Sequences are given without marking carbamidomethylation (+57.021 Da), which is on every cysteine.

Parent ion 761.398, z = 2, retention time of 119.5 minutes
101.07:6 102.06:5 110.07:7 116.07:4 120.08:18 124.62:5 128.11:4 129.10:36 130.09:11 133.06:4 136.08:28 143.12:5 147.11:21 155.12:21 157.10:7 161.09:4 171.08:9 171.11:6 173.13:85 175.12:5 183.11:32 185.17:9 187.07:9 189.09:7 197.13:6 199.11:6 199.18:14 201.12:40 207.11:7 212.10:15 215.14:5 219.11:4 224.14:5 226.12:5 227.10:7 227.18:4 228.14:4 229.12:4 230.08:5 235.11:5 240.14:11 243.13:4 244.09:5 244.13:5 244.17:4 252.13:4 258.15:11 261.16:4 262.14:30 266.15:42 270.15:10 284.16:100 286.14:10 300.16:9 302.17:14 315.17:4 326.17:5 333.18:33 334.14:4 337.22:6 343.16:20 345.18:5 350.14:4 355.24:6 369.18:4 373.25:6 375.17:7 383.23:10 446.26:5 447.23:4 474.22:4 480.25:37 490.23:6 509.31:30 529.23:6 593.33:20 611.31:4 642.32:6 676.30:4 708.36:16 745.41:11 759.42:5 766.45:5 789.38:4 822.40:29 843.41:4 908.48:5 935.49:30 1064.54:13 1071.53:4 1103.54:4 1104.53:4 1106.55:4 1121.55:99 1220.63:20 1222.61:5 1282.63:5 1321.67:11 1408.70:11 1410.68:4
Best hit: ISTVGELNDLFADK
Probability correct: 0.99
Chemical formula: C67H108N16O24; Share of listed intensity explained: 69%; Cleavages seen: 13 of 13; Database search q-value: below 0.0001; Species: Candida albicans
Identified fragments: 102.06 imm. E, 120.08 imm. F, 129.10 y1-H2O, 130.09 y1-NH3, 147.11 y1, 157.10 VG internal, 161.09 ST-CO internal, 171.08 ST-H2O internal, 173.13 a2, 183.11 b2-H2O, 187.07 GE internal, 189.09 ST internal, 201.12 b2, 215.14 EL-CO internal, 219.11 FA internal, 228.14 LN internal, 229.12 DL internal, 230.08 ND internal, 240.14 TVG-H2O internal, 243.13 EL internal, 244.13 y2-H2O, 258.15 TVG internal, 261.16 LF internal, 262.14 y2, 284.16 b3-H2O, 286.14 VGE internal, 300.16 GEL internal, 302.17 b3, 315.17 y3-H2O, 333.18 y3, 334.14 FAD internal, 343.16 LND internal, 345.18 STVG internal, 383.23 b4-H2O, 447.23 DLFA internal, 480.25 y4, 490.23 NDLF internal, 593.33 y5, 708.36 y6, 822.40 y7, 935.49 y8, 1064.54 y9, 1103.54 y10-H2O, 1104.53 y10-NH3, 1121.55 y10, 1220.63 y11, 1321.67 y12, 1408.70 y13

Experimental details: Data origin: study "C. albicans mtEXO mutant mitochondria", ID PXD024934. Material from Candida albicans was analysed. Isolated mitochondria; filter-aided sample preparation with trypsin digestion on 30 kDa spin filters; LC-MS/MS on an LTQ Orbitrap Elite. Sample conditions: material: isolated mitochondria; extract: FASP trypsin digest. Proteins were proteolysed with trypsin. Spectra were recorded on LTQ Orbitrap Elite using HCD fragmentation.